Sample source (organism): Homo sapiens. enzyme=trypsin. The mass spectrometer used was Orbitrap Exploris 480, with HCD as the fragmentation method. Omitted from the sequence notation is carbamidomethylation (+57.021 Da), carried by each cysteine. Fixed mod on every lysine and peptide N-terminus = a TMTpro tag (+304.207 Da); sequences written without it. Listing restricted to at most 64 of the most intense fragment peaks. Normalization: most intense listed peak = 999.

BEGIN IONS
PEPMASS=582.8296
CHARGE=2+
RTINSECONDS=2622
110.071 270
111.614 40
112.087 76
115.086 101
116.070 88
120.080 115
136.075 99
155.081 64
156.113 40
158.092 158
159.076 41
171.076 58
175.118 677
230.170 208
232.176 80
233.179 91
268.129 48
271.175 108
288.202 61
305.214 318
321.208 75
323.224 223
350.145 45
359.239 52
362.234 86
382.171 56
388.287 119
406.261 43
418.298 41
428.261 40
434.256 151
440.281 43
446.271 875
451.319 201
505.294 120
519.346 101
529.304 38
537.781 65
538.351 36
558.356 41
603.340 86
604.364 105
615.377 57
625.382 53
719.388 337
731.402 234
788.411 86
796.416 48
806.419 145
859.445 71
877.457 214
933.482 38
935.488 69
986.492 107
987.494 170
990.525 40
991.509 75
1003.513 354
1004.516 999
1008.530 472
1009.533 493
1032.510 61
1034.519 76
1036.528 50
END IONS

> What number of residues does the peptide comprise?
8 residues in total.

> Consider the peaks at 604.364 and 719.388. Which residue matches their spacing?
Delta = 115.024; match: aspartate (D) (residue mass 115.027).

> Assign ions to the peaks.
175.12 = y1 +R; 288.20 = y2 +L; 359.24 = y3 +A; 446.27 = y4 +S; 731.40 = y7 +AVD; 434.26 = b1 +E; 505.29 = b2 +A; 604.36 = b3 +V; 719.39 = b4 +D; 806.42 = b5 +S; 877.46 = b6 +A; 158.09 = y1-NH3; 271.18 = y2-NH3; 428.26 = y4-H2O; 788.41 = b5-H2O; 859.45 = b6-H2O; 406.26 = a1; 112.09 = imm R-NH3; 305.21 = cleaved tag

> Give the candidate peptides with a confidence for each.
EAVDSALR, secure

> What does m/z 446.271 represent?
m/z 446.271, ion y4, the last 4 residues (SALR), charge 1+.

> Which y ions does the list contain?
y1, y2, y3, y4 and y7.

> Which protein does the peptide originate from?
Spectrin beta chain, erythrocytic (SPTB, P11277), residues 948 to 955.

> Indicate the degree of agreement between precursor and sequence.
m/z calculated: 582.8308. Resulting error: -2.1 ppm.